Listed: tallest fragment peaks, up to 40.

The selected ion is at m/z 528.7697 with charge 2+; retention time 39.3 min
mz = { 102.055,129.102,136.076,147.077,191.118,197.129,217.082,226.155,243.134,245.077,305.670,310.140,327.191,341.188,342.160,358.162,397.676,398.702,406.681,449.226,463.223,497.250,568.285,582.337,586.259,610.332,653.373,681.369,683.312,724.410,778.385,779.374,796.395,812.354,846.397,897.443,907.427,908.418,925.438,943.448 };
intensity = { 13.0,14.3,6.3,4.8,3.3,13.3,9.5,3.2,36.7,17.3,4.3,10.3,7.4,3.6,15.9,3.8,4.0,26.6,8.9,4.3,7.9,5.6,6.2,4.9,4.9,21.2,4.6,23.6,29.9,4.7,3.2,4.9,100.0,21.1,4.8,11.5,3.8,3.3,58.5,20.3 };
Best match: LPRNEADEL (99%)
Modifications: none
Explained intensity: 77%
Cleavages seen: 6 of 8
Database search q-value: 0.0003
From protein: Apolipoprotein L1 (APOL1, O14791)
Location: 103-111
Organism: Homo sapiens
Neutral mass: 1055.525 Da
Residues whose order the peaks leave open: R3-E5
Peak identities: 102.055 = imm(E); 217.082 = internal DE-CO; 243.134 = y2-H2O; 245.077 = internal DE; 305.670 = b5++; 341.188 = b6++; 358.162 = y3-H2O; 398.702 = b7++; 463.223 = b8++; 497.250 = internal PRNE; 568.285 = internal PRNEA; 582.337 = a5; 610.332 = b5; 653.373 = a6; 681.369 = b6; 683.312 = internal PRNEAD; 778.385 = b7-H2O; 779.374 = b7-NH3; 796.395 = b7; 846.397 = y7; 897.443 = a8; 907.427 = b8-H2O; 908.418 = b8-NH3; 925.438 = b8; 943.448 = y8

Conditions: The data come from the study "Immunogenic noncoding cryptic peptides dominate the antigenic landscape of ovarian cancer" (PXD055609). The sample was obtained from Homo sapiens. Conditions of this sample: clinical group: metastatic ovarian cancer; extract: HLA class I immunopeptidome. There was no protease digestion in this experiment. Instrument: Orbitrap Eclipse; fragmentation: HCD.